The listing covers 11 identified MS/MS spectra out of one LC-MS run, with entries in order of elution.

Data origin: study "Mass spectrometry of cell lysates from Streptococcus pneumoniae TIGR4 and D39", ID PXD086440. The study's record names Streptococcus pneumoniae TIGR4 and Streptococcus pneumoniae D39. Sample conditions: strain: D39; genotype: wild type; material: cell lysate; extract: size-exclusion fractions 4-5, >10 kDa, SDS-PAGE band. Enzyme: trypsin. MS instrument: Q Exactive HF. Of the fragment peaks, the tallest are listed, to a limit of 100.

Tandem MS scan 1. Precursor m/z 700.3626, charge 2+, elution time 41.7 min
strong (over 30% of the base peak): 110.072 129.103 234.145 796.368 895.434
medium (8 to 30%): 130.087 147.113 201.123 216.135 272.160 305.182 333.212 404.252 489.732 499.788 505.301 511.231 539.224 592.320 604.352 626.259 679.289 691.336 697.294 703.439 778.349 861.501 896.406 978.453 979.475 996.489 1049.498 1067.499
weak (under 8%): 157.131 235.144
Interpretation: TDGGAHSAVVTAVSK, very strong
Modifications: none | Elemental formula: C58H98N18O22 | Cleavages seen: 11 of 14 | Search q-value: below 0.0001 | Stretches of unproven order: T1-D2, G3-A5
Marked peaks: immonium H at 110.072, y1-H2O at 129.103, y1-NH3 at 130.087, y1 at 147.113, VT internal at 201.123, y2-H2O at 216.135, y2 at 234.145, VTA internal at 272.160, y3 at 333.212, y4 at 404.252, b11-H2O++ at 489.732, y10++ at 499.788, y5 at 505.301, a6 at 511.231, b6 at 539.224, y13++ at 592.320, b7 at 626.259, b8-H2O at 679.289, b8 at 697.294, y7 at 703.439, b9-H2O at 778.349, b9 at 796.368, y9 at 861.501, b10 at 895.434, b11-H2O at 978.453, b11 at 996.489, b12-H2O at 1049.498, b12 at 1067.499

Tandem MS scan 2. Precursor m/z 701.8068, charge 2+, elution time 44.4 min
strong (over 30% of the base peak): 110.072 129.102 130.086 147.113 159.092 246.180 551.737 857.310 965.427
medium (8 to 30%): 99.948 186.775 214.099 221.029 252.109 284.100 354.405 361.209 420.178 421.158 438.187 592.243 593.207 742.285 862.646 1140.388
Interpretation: WNHGDMTAEDVK, strong
Modifications: none | Elemental formula: C59H87N17O21S | Cleavages seen: 5 of 11 | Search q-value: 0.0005 | Stretches of unproven order: W1-N2, G4-E9
Marked peaks: immonium H at 110.072, y1-H2O at 129.102, y1-NH3 at 130.086, y1 at 147.113, immonium W at 159.092, y2 at 246.180, NH internal at 252.109, b2-NH3 at 284.100, y3 at 361.209, b3-H2O at 420.178, b3-NH3 at 421.158, b3 at 438.187, y10++ at 551.737, b5-NH3 at 593.207, y9 at 965.427, b10-NH3 at 1140.388

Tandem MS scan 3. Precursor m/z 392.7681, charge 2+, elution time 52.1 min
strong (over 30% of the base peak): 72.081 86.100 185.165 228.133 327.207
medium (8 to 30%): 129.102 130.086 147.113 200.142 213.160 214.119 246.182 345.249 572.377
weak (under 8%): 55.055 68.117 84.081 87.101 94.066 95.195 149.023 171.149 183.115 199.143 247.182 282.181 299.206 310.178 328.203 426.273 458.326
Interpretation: LVNIVVK, very strong
Modifications: none | Elemental formula: C37H69N9O9 | Cleavages seen: 5 of 6 | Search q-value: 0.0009 | Stretches of unproven order: L1-V2
Marked peaks: immonium V at 72.081, immonium K-NH3 at 84.081, y1-H2O at 129.102, y1-NH3 at 130.086, y1 at 147.113, VV-CO internal at 171.149, a2 at 185.165, VV internal at 199.143, b2 at 213.160, VN internal at 214.119, NI internal at 228.133, y2 at 246.182, a3 at 299.206, b3-NH3 at 310.178, b3 at 327.207, y3 at 345.249, VNIV internal at 426.273, y5 at 572.377

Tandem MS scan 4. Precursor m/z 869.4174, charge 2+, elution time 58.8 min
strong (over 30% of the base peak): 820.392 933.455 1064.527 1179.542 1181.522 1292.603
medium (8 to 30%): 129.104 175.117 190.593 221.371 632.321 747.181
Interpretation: KGEMLDMISTGNGQTR, strong
Modifications: none | Elemental formula: C69H120N22O26S2 | Cleavages seen: 6 of 15 | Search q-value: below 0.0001 | Stretches of unproven order: K1-M4, M7-I8, S9-T10, G11-T15
Marked peaks: y1 at 175.117, y6 at 632.321, y8 at 820.392, y10 at 1064.527, y11 at 1179.542, y12 at 1292.603

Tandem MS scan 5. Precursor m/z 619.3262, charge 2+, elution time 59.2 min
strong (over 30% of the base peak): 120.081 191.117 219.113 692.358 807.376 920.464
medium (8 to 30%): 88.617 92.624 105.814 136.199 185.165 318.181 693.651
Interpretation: AFVLDSTETVR, strong
Modifications: none | Elemental formula: C54H88N14O19 | Cleavages seen: 4 of 10 | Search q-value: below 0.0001 | Stretches of unproven order: A1-F2, S6-R11
Marked peaks: immonium F at 120.081, a2 at 191.117, b2 at 219.113, b3 at 318.181, y6 at 692.358, y7 at 807.376, y8 at 920.464

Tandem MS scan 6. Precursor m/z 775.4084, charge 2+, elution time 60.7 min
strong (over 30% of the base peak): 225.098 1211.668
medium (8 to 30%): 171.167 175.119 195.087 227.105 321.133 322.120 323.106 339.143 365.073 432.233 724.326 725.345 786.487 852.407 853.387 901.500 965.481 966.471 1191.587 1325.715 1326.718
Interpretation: SHNPNVDAIGTIVGR, strong
Modifications: none | Elemental formula: C65H108N22O22 | Cleavages seen: 5 of 14 | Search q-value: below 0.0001 | Stretches of unproven order: S1-H2, P4-V6, A8-G14
Marked peaks: y1 at 175.119, b2 at 225.098, b3-H2O at 321.133, b3-NH3 at 322.120, b3 at 339.143, y8 at 786.487, y9 at 901.500, y12 at 1211.668, y13 at 1325.715, y13 M+1 at 1326.718

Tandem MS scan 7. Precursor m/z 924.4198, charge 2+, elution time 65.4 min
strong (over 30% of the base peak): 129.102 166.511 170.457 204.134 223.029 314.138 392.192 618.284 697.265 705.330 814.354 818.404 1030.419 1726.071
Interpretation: GYPTDMDHIISPEGMGK, strong
Modifications: none | Elemental formula: C79H122N20O27S2 | Cleavages seen: 6 of 16 | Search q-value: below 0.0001 | Stretches of unproven order: G1-Y2, P3-I9, P12-E13, G14-M15, G16-K17
Marked peaks: y1-H2O at 129.102, y2 at 204.134, y4 at 392.192, y6 at 618.284, y7 at 705.330, y15++ at 814.354, y8 at 818.404, b9 at 1030.419

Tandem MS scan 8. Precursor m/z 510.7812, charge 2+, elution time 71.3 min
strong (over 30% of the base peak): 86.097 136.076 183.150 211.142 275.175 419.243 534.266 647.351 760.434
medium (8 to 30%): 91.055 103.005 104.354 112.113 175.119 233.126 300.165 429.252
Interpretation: YPIIDIMR, very strong
Modifications: none | Elemental formula: C47H77N11O12S | Cleavages seen: 6 of 7 | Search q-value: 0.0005 | Stretches of unproven order: I6-M7
Marked peaks: immonium L/I at 86.097, immonium Y at 136.076, y1 at 175.119, PI-CO internal at 183.150, PI internal at 211.142, a2 at 233.126, y3 at 419.243, y7++ at 429.252, y4 at 534.266, y5 at 647.351, y6 at 760.434

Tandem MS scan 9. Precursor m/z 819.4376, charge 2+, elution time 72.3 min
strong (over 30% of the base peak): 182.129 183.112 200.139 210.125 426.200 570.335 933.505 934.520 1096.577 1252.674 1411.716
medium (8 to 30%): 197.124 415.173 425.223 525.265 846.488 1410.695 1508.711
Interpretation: QVSAGVYSYLPLANR, strong
Modifications: none | Elemental formula: C74H116N20O22 | Cleavages seen: 5 of 14 | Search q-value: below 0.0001 | Stretches of unproven order: Q1-A4, G5-V6, Y9-L10, P11-R15
Marked peaks: a2 at 200.139, b2-H2O at 210.125, b5-NH3 at 426.200, b6-NH3 at 525.265, y5 at 570.335, y7 at 846.488, y8 at 933.505, y9 at 1096.577, y11 at 1252.674

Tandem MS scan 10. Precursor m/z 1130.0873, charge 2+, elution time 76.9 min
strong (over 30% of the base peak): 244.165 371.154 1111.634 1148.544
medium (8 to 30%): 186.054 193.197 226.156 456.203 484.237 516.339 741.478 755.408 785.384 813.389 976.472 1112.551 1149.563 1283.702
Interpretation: EQFSALHYTAPGTDLTLGLPK, strong
Modifications: none | Elemental formula: C103H159N25O32 | Cleavages seen: 5 of 20 | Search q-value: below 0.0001 | Stretches of unproven order: E1-H7, T9-A10, P11-D14, L15-L19, P20-K21
Marked peaks: y2-H2O at 226.156, y2 at 244.165, PGTD internal at 371.154, PGTDL internal at 484.237, y7 at 741.478, b7 at 813.389, y11 at 1111.634, b10 at 1148.544, y13 at 1283.702

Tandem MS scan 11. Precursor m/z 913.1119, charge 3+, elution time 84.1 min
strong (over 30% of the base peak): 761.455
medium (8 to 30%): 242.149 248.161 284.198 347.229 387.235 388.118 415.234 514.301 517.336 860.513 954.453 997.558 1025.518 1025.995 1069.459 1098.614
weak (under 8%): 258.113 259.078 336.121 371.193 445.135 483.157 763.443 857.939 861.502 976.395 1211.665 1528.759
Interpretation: AVLQEM(ox)GYDWSDDITHVPFGLVTK, strong
Modifications: oxidation on M6 | Elemental formula: C124H185N29O39S | Cleavages seen: 9 of 23 | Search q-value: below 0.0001 | Stretches of unproven order: A1-L3, Q4-M6, G7-D9, W10-I14, T15-H16, P18-F19, G20-L21, T23-K24
Marked peaks: LQ internal at 242.149, y2 at 248.161, b3 at 284.198, GYD internal at 336.121, y3 at 347.229, LQE internal at 371.193, PFGL internal at 415.234, M(ox)GYD internal at 483.157, PFGLV internal at 514.301, y5 at 517.336, y7 at 761.455, y15++ at 857.939, y8 at 860.513, y18++ at 1025.518, y10 at 1098.614